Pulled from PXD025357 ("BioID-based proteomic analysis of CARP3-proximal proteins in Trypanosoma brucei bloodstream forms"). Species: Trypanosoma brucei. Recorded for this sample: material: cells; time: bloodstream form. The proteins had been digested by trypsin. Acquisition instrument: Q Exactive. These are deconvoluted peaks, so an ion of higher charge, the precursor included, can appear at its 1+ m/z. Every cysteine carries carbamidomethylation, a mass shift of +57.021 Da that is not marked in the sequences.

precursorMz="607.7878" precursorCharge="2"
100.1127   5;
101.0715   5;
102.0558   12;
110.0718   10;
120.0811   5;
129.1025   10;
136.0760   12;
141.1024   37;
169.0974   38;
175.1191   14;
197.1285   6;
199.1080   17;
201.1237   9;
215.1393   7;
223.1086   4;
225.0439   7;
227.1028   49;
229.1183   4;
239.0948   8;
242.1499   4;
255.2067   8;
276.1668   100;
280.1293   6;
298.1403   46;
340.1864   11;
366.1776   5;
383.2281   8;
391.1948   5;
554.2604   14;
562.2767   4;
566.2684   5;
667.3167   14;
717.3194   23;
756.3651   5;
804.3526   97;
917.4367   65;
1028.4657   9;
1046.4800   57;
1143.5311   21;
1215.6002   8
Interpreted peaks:
ion	m/z
imm. E	102.0558
imm. Y	136.0760
a2	141.1024
b2	169.0974
y1	175.1191
internal-PE-CO	199.1080
internal-IS	201.1237
internal-PE	227.1028
y2	276.1668
b3-H2O	280.1293
b3	298.1403
internal-PEI	340.1864
y3	391.1948
y4	554.2604
y5	717.3194
y6	804.3526
y7	917.4367
y8-H2O	1028.4657
y8	1046.4800
y9	1143.5311
ID: APEISYYDTR
ID confidence: high
Chemical formula: C54H79N13O19 | Calculated mass: 1213.5615 Da | Mass error: -0.4 ppm | Protein: Lysine--tRNA ligase (Tb08.29O9.340, Q580G3) | Organism: Trypanosoma brucei